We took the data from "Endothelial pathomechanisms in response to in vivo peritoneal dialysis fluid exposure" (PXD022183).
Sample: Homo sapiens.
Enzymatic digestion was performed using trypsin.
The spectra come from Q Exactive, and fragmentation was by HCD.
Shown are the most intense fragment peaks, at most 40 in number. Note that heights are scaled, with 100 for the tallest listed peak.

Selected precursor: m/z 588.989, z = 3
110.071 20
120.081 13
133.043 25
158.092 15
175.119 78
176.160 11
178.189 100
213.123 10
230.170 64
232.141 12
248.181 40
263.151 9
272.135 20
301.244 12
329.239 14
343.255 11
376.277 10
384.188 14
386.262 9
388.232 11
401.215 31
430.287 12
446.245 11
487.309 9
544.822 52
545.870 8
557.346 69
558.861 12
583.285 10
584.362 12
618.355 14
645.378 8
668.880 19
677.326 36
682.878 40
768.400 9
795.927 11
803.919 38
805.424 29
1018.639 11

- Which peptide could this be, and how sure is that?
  {"[+229.1629]-SEVAK[+229.1629]DFEPER": "high, 99%"}

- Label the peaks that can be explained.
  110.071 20 ?
120.081 13 F immonium
133.043 25 ?
158.092 15 y(1)-17
175.119 78 y(1)
176.160 11 ?
178.189 100 ?
213.123 10 ?
230.170 64 intact tag
232.141 12 ?
248.181 40 ?
263.151 9 ?
272.135 20 ?
301.244 12 ?
329.239 14 ?
343.255 11 ?
376.277 10 ?
384.188 14 y(3)-17
386.262 9 ?
388.232 11 ?
401.215 31 y(3)
430.287 12 ?
446.245 11 b(2)
487.309 9 b(5)(2+)
544.822 52 b(6)(2+)
545.870 8 ?
557.346 69 ?
558.861 12 ?
583.285 10 ?
584.362 12 ?
618.355 14 b(7)(2+)
645.378 8 ?
668.880 19 ?
677.326 36 y(5)
682.878 40 b(8)(2+)
768.400 9 ?
795.927 11 b(10)(2+)
803.919 38 ?
805.424 29 ?
1018.639 11 ?

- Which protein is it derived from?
  Mitochondrial proton/calcium exchanger protein (LETM1, O95202), residues 489 to 499.